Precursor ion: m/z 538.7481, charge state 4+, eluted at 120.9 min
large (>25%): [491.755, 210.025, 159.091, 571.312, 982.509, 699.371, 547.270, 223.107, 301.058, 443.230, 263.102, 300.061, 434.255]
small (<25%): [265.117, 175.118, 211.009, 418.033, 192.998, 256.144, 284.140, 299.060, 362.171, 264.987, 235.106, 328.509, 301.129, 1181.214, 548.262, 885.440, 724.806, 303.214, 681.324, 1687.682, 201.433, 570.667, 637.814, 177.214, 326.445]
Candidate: FDVWNESYEPWQHMKR
Confidence: 0.99
Mods: none
Monoisotopic mass: 2150.9632 Da
Precursor error: +0.0 ppm
Bond coverage: 11 of 15
Measured neutral mass: 2150.963 Da
Residues whose order the peaks leave open: F1-D2, W4-E6, Y8-E9
What each peak is: 491.755 -> y7^2; 159.091 -> imm W; 571.312 -> y4; 982.509 -> y7; 699.371 -> y5; 547.270 -> y8-H2O^2; 443.230 -> y6^2; 263.102 -> b2; 434.255 -> y3; 175.118 -> y1; 256.144 -> PW-CO internal; 284.140 -> PW internal; 362.171 -> b3; 235.106 -> a2; 301.129 -> WN internal; 303.214 -> y2; 681.324 -> y10^2; 637.814 -> y9^2

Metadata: Organisms in this study: Leishmania tarentolae and Trypanosoma cruzi cruzi. Digestion of the proteins employed trypsin. The mass spectrometer was Q Exactive.